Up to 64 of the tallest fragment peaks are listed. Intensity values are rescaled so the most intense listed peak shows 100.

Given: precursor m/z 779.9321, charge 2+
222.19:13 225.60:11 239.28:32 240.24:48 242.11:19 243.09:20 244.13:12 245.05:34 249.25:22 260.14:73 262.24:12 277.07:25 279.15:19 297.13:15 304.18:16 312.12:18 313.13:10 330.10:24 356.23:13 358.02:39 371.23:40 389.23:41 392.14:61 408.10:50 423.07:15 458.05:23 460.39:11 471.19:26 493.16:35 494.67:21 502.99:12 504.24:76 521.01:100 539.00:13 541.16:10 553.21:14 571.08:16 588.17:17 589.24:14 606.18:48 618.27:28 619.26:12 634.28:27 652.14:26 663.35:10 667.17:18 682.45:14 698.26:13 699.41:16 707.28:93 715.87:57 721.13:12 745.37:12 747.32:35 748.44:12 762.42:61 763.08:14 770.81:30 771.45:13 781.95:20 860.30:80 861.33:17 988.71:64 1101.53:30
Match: KQGGSLKLENLSER
P(correct): 0.99
Mods: none | Theoretical neutral mass: 1557.8475 Da | Explained intensity: 32% | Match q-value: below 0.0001 | From protein: Anti-sigma-B factor antagonist (rsbV, P17903) | Location: 71-84 | Observed mass: 1557.850 Da
Explained peaks:
297.13,b3-17
304.18,y2
371.23,b4
458.05,b5
504.24,y4
553.21,b6-18
571.08,b6
618.27,y5
619.26,y5 isotope
699.41,b7
715.87,y13^2+
747.32,y6
748.44,y6 isotope
770.81,precursor-18^2+
860.30,y7
861.33,y7 isotope
988.71,y8
1101.53,y9

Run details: The biological material was derived from Bacillus subtilis subsp. subtilis NCIB 3610 = ATCC 6051 = DSM 10. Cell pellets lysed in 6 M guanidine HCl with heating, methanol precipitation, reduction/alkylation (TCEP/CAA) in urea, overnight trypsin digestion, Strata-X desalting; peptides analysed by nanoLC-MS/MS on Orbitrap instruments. Conditions of this sample: strain: NCIB 3610; material: pellicle biofilm cells; time: 32 h. Proteins were digested with trypsin. Peptides were fragmented with HCD. Expect fragment mass errors of up to 0.5 m/z.